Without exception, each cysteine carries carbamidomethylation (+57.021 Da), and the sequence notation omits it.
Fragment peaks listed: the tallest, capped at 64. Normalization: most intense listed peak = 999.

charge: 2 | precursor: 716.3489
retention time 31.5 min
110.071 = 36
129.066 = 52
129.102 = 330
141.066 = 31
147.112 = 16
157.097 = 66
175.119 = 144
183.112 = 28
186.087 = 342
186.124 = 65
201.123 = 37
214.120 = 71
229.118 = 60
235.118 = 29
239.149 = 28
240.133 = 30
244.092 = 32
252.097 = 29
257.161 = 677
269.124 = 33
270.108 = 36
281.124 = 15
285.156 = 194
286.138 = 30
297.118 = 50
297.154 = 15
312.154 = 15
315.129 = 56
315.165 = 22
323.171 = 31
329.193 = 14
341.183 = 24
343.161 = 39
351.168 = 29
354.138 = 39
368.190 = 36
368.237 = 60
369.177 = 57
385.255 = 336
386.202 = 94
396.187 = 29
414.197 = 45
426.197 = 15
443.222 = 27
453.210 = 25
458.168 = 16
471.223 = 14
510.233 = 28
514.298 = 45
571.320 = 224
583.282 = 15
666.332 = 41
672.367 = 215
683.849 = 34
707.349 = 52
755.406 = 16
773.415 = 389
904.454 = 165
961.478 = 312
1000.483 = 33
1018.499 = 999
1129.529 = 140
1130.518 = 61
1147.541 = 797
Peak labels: 175.119 y1, 385.255 y3, 514.298 y4, 571.320 y5, 672.367 y6, 773.415 y7, 904.454 y8, 961.478 y9, 1018.499 y10, 1147.541 y11, 129.066 b2, 186.087 b3, 285.156 b4, 414.197 b5, 471.223 b6, 755.406 y7-H2O, 1000.483 y10-H2O, 1129.529 y11-H2O, 1130.518 y11-NH3, 396.187 b5-H2O, 453.210 b6-H2O, 510.233 b7-H2O, 257.161 a4, 386.202 a5, 443.222 a6, 707.349 precursor-H2O²⁺, 129.102 GV-CO internal, 157.097 GV internal, 201.123 VE-CO internal, 214.120 GGV internal, 229.118 VE internal, 244.092 EGG internal, 286.138 GVE internal, 343.161 GGVE internal
Match: AGGVEGGMTTGEPLR, probability 0.99
PTMs: none; Calculated mass: 1430.6824 Da; Precursor error: +0.6 ppm; Intensity explained: 87%; Cleavages seen: 12 of 14; Organism: Frankia alni; Precursor neutral mass: 1430.683 Da; Order taken from the database: A1-G2, P13-L14

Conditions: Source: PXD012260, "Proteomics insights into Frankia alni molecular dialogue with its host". Sample: Frankia alni ACN14a. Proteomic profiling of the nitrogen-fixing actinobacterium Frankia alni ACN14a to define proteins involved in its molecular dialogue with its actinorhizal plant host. Experimental condition: strain: ACN14a. The proteins were cleaved with trypsin. For these measurements the instrument was Q Exactive.